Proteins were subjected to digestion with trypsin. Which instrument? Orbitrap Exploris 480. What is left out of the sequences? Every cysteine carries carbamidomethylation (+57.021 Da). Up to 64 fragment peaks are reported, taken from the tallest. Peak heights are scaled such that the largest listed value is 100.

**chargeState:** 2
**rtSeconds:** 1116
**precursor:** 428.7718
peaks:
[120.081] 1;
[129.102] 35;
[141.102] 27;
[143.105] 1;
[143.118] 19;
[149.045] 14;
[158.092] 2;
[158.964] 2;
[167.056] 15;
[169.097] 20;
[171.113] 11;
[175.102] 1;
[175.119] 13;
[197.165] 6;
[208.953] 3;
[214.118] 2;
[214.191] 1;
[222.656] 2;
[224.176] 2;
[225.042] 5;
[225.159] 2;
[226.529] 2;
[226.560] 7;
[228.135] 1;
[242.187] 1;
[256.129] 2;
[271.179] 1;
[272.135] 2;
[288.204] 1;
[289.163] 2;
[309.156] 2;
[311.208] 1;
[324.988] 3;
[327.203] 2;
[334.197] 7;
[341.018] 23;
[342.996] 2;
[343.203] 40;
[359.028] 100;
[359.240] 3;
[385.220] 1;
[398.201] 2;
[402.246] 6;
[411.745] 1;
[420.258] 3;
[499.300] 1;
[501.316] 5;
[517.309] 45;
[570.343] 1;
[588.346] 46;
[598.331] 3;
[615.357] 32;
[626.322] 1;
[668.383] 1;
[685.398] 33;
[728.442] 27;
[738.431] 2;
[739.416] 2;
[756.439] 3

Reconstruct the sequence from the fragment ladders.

The precursor m/z of 428.7718 at charge 2+ translates to a neutral mass of 855.529 Da.

y series from the C-terminal end, starting value H2O + H+ (19.018):
y1 175.119: +156.101 = R
y2 289.163: +114.044 = N
y3 402.246: +113.083 = L/I
y4 501.316: +99.070 = V
y5 615.357: +114.041 = N
y6 728.442: +113.085 = L/I
What remains between the final y ion and the whole peptide (MH+)? 128.09 = K

Assigned peptide KLNVLNR, theoretical mass 855.529 Da. Note that the steps do not separate L from I.

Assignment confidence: 99%
Peak labels:
mz,ion
158.092,y1-NH3
175.119,y1
214.191,a2
224.176,b2-H2O
225.159,b2-NH3
242.187,b2
272.135,y2-NH3
289.163,y2
385.220,y3-NH3
402.246,y3
420.258,precursor-NH3++
501.316,y4
598.331,y5-NH3
615.357,y5
728.442,y6
Likely also present: VAPASAAIR, charge 2, m/z 428.26; its peaks: b2 171.113, y2 288.204, y3 359.240, y5 517.309, y6 588.346, y7 685.398, y8 756.439